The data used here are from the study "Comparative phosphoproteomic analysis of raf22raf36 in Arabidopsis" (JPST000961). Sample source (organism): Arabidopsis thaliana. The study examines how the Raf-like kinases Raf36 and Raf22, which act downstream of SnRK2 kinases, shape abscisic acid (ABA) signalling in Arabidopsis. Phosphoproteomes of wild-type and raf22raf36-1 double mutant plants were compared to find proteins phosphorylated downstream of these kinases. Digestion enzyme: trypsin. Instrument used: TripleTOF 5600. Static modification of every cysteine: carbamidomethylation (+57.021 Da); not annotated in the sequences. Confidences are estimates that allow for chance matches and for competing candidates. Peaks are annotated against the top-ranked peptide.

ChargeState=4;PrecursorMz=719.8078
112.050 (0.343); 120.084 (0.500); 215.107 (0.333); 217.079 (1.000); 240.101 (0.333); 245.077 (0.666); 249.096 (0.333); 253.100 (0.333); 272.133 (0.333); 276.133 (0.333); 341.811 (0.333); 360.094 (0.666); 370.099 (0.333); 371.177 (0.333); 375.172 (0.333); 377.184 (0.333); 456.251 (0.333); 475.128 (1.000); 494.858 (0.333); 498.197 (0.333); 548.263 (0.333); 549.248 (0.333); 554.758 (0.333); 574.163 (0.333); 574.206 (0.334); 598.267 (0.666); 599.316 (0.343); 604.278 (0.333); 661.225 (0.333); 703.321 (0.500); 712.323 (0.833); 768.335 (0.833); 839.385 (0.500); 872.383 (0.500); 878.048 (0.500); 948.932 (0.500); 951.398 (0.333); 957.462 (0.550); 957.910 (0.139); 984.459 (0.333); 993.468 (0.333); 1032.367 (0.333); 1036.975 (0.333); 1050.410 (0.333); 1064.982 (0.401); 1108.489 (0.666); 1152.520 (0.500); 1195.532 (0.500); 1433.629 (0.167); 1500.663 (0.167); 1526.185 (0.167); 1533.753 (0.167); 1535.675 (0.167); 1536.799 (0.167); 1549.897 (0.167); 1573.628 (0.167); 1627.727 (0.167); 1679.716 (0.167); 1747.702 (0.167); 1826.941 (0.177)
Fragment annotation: 599.32 [y5+] | 1108.49 [y9+] | 554.76 [y9++] | 1195.53 [y10+] | 598.27 [y10++] | 712.32 [y12++] | 1064.98 [y19++] | 768.34 [y21+++] | 878.05 [y24+++] | 245.08 [b2+] | 475.13 [b4+] | 574.21 [b5+] | 661.23 [b6+] | 839.39 [y7-NH3+] | 703.32 [y12-H2O++] | 948.93 [y16-NH3++] | 984.46 [y17-NH3++] | 1032.37 [b11-H2O+] | 217.08 [a2+] | 276.13 [internal FQ] | 120.08 [imm F]
Proposed sequence: DEDDVSSGSASFQQLDSHDQEVSHEK
Confidence in the match: fairly confident, 90%
Precursor mass error: +0.2 ppm
Explained intensity: 49%
Bonds covered: 9 of 25
Neutral mass: 2875.202 Da
Residues whose order the peaks leave open: D1-E2, G8-Q14, L15-D16, H18-E21, V22-K26